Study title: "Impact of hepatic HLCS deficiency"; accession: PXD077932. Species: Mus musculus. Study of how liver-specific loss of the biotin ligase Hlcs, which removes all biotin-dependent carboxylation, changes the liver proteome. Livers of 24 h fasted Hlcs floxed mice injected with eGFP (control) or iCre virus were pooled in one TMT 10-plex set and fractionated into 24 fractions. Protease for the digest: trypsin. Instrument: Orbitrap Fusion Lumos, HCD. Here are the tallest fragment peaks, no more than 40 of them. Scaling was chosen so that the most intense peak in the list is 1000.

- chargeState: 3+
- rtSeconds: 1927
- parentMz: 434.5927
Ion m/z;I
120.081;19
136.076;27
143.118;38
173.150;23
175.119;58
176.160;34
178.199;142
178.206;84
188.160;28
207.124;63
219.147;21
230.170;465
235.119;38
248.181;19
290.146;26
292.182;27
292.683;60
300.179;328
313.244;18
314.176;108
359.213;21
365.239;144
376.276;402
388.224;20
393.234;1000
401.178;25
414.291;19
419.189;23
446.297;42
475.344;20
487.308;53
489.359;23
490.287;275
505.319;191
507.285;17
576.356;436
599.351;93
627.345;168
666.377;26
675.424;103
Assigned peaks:
393.234 → b1
230.170 → tag ion
576.356 → y3
376.276 → y1
490.287 → b2
505.319 → y2
627.345 → b3
365.239 → a1
314.176 → b3++
675.424 → y4
599.351 → a3
207.124 → internal PH-CO
487.308 → y2-H2O
235.119 → internal PH
136.076 → Imm-Y
What it could be:
1. [TMT6plex]-YPHVAEK[TMT6plex] (99%)
Molecular formula: C55[13C]8H98N12[15N]2O15
Calculated monoisotopic mass: 1300.7545 Da
Precursor error: +1.3 ppm
Explained intensity: 75%
Bond coverage: 6 of 6
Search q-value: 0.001
Residues whose order the peaks leave open: none